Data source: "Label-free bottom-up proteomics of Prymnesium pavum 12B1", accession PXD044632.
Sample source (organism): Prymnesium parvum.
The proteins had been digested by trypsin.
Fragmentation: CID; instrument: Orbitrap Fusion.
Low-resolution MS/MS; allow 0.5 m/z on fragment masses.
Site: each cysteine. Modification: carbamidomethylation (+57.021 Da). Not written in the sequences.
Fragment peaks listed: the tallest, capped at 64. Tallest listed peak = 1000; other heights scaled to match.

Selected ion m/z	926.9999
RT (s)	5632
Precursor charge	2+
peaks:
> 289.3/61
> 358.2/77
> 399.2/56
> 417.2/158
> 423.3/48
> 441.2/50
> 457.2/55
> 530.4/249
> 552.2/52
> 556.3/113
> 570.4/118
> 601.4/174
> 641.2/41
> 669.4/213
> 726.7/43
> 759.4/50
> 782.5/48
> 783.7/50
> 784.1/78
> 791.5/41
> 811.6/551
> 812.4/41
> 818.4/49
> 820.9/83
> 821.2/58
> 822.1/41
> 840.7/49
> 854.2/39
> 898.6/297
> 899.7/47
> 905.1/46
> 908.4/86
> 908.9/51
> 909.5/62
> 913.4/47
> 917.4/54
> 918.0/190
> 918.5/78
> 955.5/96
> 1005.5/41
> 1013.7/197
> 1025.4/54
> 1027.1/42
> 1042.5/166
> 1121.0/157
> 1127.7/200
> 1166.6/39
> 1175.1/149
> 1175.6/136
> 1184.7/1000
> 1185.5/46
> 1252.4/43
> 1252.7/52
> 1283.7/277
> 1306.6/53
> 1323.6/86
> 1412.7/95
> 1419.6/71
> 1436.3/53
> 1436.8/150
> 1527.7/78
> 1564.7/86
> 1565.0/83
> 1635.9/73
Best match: LVLDEVGNDSPLALQAAK
How sure: high, 99%
Modified residues: none | Elemental formula: C81H137N21O28 | Explained intensity: 70% | Bonds covered: 14 of 17 | Taxon: Prymnesium parvum | Residues the ladder does not order: L1-V2, P11-L12, A17-K18
Annotated peaks: [(1184.7, "y12"), (811.6, "y8"), (898.6, "y9"), (1283.7, "y13"), (530.4, "y5"), (669.4, "b6"), (1127.7, "y11"), (1013.7, "y10"), (918.0, "precursor-H2O++"), (601.4, "y6"), (1042.5, "b10"), (417.2, "y4"), (1436.8, "b14"), (570.4, "b5"), (955.5, "b9"), (1412.7, "y14"), (1323.6, "b13"), (1564.7, "b15"), (820.9, "y16++"), (1527.7, "y15"), (1635.9, "b16"), (289.3, "y3"), (399.2, "y4-H2O"), (1306.6, "b13-NH3"), (1252.7, "b12"), (552.2, "b5-H2O"), (423.3, "b4-H2O"), (899.7, "y9 isotope"), (1185.5, "y12 isotope"), (1166.6, "y12-H2O")]